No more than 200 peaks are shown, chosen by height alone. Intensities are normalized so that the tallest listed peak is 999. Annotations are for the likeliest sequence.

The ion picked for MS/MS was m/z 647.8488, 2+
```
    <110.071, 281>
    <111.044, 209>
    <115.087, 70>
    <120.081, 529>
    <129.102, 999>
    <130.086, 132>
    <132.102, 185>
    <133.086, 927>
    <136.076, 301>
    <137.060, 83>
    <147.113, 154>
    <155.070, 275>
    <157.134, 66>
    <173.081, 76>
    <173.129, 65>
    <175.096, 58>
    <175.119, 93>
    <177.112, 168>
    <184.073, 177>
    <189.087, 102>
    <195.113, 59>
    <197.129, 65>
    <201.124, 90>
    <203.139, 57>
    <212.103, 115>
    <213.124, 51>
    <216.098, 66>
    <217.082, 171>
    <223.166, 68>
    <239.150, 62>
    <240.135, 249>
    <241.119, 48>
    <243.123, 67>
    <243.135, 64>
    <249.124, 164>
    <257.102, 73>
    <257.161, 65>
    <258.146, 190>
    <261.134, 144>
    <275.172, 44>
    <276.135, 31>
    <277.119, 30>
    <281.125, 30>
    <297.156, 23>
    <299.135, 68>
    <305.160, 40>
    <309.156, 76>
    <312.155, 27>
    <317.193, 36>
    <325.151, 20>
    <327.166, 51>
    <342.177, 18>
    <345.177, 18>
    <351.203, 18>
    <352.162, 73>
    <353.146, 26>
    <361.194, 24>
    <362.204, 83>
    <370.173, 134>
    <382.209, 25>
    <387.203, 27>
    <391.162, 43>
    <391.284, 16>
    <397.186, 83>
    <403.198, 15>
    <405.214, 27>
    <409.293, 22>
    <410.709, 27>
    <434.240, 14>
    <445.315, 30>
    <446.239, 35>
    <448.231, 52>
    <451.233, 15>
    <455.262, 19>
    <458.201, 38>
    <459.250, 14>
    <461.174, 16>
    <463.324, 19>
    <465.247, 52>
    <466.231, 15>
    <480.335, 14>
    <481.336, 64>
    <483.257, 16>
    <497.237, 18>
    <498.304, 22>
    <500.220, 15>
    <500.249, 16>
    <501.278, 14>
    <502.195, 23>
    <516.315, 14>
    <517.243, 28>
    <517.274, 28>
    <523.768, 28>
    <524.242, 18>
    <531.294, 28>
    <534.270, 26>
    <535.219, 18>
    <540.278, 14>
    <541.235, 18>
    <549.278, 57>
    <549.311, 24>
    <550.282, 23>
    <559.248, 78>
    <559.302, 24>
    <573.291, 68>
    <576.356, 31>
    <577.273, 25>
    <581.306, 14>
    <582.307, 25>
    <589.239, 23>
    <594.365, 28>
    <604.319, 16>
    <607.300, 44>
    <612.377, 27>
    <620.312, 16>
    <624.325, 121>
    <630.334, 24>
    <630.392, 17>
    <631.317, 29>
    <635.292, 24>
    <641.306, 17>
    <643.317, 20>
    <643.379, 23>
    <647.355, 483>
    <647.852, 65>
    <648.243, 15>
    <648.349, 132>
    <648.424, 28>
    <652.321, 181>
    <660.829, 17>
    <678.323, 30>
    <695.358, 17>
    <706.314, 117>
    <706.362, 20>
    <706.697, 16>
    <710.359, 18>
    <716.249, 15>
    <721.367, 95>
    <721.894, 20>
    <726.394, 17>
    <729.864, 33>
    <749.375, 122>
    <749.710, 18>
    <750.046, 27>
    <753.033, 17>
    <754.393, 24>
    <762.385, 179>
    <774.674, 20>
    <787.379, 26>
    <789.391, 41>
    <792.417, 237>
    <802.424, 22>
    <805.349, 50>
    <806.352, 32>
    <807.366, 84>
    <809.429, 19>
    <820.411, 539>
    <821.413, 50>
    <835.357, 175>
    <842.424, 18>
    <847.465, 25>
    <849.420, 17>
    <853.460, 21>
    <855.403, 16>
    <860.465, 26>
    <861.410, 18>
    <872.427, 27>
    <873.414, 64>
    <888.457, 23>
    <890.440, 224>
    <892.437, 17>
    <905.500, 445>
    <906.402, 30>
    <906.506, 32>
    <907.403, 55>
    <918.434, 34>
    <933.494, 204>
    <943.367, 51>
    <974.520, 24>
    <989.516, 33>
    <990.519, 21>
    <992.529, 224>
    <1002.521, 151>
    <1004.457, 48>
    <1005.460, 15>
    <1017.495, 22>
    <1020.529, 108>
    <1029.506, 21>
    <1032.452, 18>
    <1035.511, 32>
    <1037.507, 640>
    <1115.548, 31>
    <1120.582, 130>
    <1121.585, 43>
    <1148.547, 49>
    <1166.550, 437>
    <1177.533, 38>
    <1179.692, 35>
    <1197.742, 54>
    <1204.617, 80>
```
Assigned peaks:
147.11 → y1 +K
275.17 → y2 +Q
362.20 → y3 +S
643.38 → y6 +PAL
847.47 → y8 +GF
448.23 → b4
652.32 → b6 +GF
749.38 → b7 +P
820.41 → b8 +A
410.71 → b8 2+
933.49 → b9 +L
1020.53 → b10 +S
129.10 → y1-H2O
130.09 → y1-NH3
257.16 → y2-H2O
258.15 → y2-NH3
345.18 → y3-NH3
635.29 → b6-NH3
1002.52 → b10-H2O
624.33 → a6
792.42 → a8
905.50 → a9
992.53 → a10
647.85 → parent 2+
120.08 → F immonium
821.41 → b8 isotope
906.51 → a9 isotope
Possible sequences: {"GSFRGFPALSQK": 0.99}
Mods: none
Molecular formula: C59H91N17O16
Calculated mass: 1293.6830 Da
Precursor mass error: +0.1 ppm
Bond coverage: 7 of 11
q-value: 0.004
Measured neutral mass: 1293.683 Da
Residues the ladder does not order: G1-R4, G5-F6

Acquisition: Sample species: Homo sapiens. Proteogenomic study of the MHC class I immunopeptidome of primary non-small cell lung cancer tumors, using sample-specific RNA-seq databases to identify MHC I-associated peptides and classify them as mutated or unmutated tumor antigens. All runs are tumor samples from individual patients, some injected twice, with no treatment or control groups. The sample: material: lung tumor tissue; clinical group: non-small cell lung carcinoma; extract: MHC class I immunoprecipitation (W6/32), eluted peptides. No enzymatic digestion preceded the measurement of these peptides. The data come from orbitrap.